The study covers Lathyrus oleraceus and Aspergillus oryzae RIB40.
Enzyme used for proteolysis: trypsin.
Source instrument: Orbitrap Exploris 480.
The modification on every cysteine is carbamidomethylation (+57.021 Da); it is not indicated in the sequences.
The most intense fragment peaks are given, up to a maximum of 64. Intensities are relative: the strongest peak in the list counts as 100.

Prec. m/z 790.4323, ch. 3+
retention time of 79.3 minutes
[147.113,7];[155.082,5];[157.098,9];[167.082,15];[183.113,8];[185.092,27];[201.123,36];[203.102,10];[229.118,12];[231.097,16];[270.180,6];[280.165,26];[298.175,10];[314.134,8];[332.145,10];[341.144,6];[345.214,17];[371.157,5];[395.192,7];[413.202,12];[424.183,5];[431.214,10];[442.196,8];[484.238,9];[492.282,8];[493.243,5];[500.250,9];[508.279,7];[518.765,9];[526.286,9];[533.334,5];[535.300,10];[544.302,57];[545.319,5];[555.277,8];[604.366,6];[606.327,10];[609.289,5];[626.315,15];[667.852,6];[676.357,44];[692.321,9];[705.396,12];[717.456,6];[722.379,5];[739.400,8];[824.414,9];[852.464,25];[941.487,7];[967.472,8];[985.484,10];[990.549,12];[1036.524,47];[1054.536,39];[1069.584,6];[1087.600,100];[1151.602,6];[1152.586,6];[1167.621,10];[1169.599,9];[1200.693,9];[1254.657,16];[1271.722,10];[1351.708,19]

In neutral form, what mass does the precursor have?
A neutral mass of 2368.275 Da follows from (m/z − 1.00728) × 3.

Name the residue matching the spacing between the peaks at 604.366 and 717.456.
Observed 113.090, residue mass 113.084, matched to leucine or isoleucine (L/I).

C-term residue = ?
Lysine, written K.

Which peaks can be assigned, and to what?
  147.113 y(1)
  533.334 y(5)
  604.366 y(6)
  717.456 y(7)
  990.549 y(10)
  1087.600 y(11)
  1200.693 y(12)
  1271.722 y(13)
  231.097 b(2)
  332.145 b(3)
  431.214 b(4)
  544.302 b(5)
  985.484 b(9)
  1169.599 b(11)
  1069.584 y(11)-H2O
  535.300 y(11)-H2O 2+
  314.134 b(3)-H2O
  413.202 b(4)-H2O
  526.286 b(5)-H2O
  967.472 b(9)-H2O
  1151.602 b(11)-H2O
  1152.586 b(11)-NH3
  203.102 a(2)
  341.144 PEN internal
  371.157 PGTD internal
  442.196 PENT internal
  484.238 PGTDL internal
  555.277 PENTL internal
  626.315 PENTLA internal

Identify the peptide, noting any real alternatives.
TETVLPENTLALPGTDLASSIVK
Estimated confidence: 99%